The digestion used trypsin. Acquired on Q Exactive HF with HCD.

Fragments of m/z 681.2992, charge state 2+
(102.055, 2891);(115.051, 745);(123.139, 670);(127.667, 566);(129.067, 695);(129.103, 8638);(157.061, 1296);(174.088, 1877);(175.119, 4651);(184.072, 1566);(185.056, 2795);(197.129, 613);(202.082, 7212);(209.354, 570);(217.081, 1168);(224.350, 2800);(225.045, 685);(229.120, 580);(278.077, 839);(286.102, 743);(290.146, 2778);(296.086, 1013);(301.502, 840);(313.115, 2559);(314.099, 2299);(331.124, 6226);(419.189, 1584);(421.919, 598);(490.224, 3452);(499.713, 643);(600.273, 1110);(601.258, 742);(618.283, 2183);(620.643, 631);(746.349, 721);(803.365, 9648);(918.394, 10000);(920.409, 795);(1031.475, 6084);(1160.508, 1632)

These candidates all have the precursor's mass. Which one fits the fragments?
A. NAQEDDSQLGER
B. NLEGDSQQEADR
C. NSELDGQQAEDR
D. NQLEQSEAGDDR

Answer: C
Ion types: b and y; matched: 1 for A, 5 for B, 12 for C and 2 for D.

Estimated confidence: 99%
Fragment matches: 102.06 = imm E; 174.09 = a2+; 175.12 = y1+; 184.07 = b2-H2O+; 185.06 = b2-NH3+; 202.08 = b2+; 217.08 = int SE; 229.12 = int LD; 290.15 = y2+; 313.12 = b3-H2O+; 314.10 = b3-NH3+; 331.12 = b3+; 419.19 = y3+; 490.22 = y4+; 600.27 = y5-H2O+; 601.26 = y5-NH3+; 618.28 = y5+; 746.35 = y6+; 803.37 = y7+; 918.39 = y8+; 1031.48 = y9+; 1160.51 = y10+